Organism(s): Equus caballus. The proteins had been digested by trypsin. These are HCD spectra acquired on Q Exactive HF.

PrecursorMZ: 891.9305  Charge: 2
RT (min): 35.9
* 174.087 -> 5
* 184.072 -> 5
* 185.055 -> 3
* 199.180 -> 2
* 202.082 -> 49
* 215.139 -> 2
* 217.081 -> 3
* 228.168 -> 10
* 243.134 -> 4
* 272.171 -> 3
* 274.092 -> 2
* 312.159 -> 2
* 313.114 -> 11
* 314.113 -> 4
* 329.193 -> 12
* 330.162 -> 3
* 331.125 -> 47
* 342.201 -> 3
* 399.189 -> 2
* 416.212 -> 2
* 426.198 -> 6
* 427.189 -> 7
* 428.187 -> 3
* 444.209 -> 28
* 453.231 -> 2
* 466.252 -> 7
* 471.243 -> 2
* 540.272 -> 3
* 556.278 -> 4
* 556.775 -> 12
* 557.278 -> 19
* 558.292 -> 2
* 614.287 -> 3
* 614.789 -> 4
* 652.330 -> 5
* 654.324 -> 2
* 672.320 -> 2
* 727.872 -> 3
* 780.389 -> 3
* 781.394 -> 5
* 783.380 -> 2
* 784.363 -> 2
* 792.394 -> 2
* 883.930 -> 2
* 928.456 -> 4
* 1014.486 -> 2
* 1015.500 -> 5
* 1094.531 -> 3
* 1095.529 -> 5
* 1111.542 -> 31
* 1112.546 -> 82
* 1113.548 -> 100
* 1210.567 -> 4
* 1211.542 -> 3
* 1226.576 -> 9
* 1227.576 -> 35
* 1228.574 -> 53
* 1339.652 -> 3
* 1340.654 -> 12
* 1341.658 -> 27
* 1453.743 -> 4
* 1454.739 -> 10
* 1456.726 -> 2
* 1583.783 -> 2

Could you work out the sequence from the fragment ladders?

Taking the precursor at m/z 891.9305 with its charge of 2+, we get a neutral mass of 1781.846 Da.

y series from the C-terminal end, starting value H2O + H+ (19.018):
y2 272.171: +253.153 = a gap (could be P + R, in either order)
y3 329.193: +57.022 = G
y4 466.252: +137.059 = H
y5 652.330: +186.078 = W
y6 780.389: +128.059 = Q
y8 1014.486: +234.097 = a gap (could be A + Y, or F + S, or H + P, in either order)
y9 1111.542: +97.056 = P
y10 1226.576: +115.034 = D
y11 1339.652: +113.076 = L/I
End of the y ladder to MH+: 443.20 = an unread stretch

b ladder, starting at 1.007 for a proton, read from the N-terminus:
b2 202.082: +201.075 = a gap (could be N + S, in either order)
b3 331.125: +129.043 = E
b4 444.209: +113.084 = L/I
b6 672.320: +228.111 = a gap (could be D + L/I, or E + V, or M + P, in either order)

Putting the steps together: [201.075 Da]ELLDP[234.097 Da]QWHG[253.153 Da]. This is not a full sequence. Mass does not tell L from I, so L stands for either.

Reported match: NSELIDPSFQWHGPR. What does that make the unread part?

Gap 201.075 -> NS (201.075)
Gap 234.097 -> SF (234.100)
Gap 253.153 -> PR (253.154)
Whole peptide: calculated 1781.849 Da, measured 1781.846.

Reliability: firm
Marked peaks: [(174.087, "a2"), (184.072, "b2-H2O"), (185.055, "b2-NH3"), (202.082, "b2"), (272.171, "y2"), (313.114, "b3-H2O"), (329.193, "y3"), (331.125, "b3"), (342.201, "internal LID"), (416.212, "a4"), (426.198, "b4-H2O"), (444.209, "b4"), (466.252, "y4"), (471.243, "internal ELID"), (556.278, "y9^2"), (652.330, "y5"), (672.320, "b6"), (780.389, "y6"), (1014.486, "y8"), (1111.542, "y9"), (1226.576, "y10"), (1339.652, "y11")]